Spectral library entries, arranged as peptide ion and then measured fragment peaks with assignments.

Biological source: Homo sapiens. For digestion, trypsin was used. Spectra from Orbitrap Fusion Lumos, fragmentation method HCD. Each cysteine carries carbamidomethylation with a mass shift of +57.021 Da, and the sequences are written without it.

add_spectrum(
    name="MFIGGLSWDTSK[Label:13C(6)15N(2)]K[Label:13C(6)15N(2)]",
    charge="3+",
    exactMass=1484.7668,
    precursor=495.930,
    mz_array=[155.127,159.092,184.073,206.099,209.130,215.139,217.082,223.128,228.135,233.165,240.161,251.121,271.664,279.116,309.207,313.223,321.187,330.166,348.194,348.218,380.219,380.243,419.243,429.225,434.231,441.267,445.270,449.284,449.785,472.288,473.270,479.315,487.233,490.778,492.425,506.324,519.285,519.819,547.793,548.296,550.350,562.361,564.321,594.343,595.332,604.334,604.874,613.382,641.391,670.404,677.369,677.872,678.409,768.461,768.943,780.421,796.491,857.465,867.453,897.510,897.559,970.548,1037.561,1094.581],
    intensity_array=[11,23,10,23,9,13,18,40,19,23,11,100,49,25,13,9,21,27,28,33,18,16,10,9,9,10,76,10,13,10,9,33,10,18,9,11,11,9,24,24,10,10,9,20,14,65,9,9,17,26,13,33,10,16,10,13,18,18,25,12,19,15,13,67],
    ann=["y1","immonium W","","","","","","","internal-IGG","","y4++","a2","","b2","","","","","","","","","","","y7++","","","","","","","y4","","y8++","","","y9++","","y10++","y10++ isotope","","","","y5","y11-H2O++","y11++","","","","","","y12++","","","","y6","","","y7","","","","y9","y10"]
)
ID confidence: secure, 99%